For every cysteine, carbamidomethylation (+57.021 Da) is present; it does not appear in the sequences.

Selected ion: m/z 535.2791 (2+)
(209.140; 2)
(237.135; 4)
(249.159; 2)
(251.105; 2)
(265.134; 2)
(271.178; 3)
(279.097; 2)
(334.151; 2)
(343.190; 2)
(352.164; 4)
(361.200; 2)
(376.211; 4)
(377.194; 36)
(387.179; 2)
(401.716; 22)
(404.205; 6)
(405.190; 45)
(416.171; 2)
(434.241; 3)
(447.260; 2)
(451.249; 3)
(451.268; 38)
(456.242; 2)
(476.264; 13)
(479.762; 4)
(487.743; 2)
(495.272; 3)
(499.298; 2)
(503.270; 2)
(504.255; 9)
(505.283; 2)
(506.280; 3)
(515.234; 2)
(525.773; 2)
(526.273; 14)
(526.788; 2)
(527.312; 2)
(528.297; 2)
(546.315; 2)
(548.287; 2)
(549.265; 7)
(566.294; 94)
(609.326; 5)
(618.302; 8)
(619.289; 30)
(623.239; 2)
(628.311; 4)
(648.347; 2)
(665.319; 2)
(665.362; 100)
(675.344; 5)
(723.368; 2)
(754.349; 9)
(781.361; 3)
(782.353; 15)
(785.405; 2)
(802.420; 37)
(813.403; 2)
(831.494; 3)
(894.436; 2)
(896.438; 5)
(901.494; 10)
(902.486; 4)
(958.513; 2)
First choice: (pyro)-QGVHVDYIR
Probability: 0.99
Lower-ranked matches: nothing close
Molecular formula: C48H72N14O14
Theoretical neutral mass: 1068.5352 Da
Intensity explained: 82%
Backbone bonds with an ion: 7 of 8
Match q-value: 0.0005
Residues the ladder does not order: I8-R9
Ions assigned: 209.140 [int. VH-CO], 237.135 [int. VH], 251.105 [b3-NH3+], 271.178 [y2-NH3+], 279.097 [int. DY], 352.164 [int. HVD], 377.194 [a4+], 387.179 [b4-H2O+], 401.716 [y6++], 405.190 [b4+], 434.241 [y3-NH3+], 451.249 [y7++], 451.268 [y3+], 476.264 [a5+], 479.762 [y8++], 504.255 [b5+], 526.273 [prec-H2O++], 548.287 [y4-H2O+], 549.265 [y4-NH3+], 566.294 [y4+], 619.289 [b6+], 665.362 [y5+], 782.353 [b7+], 785.405 [y6-NH3+], 802.420 [y6+], 901.494 [y7+], 958.513 [y8+]

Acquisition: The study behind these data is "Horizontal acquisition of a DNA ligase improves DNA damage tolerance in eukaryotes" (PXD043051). Sample species: Adineta vaga. Sample details: material: whole animal soluble protein extract. The peptides result from digestion with trypsin. Instrument: timsTOF Pro.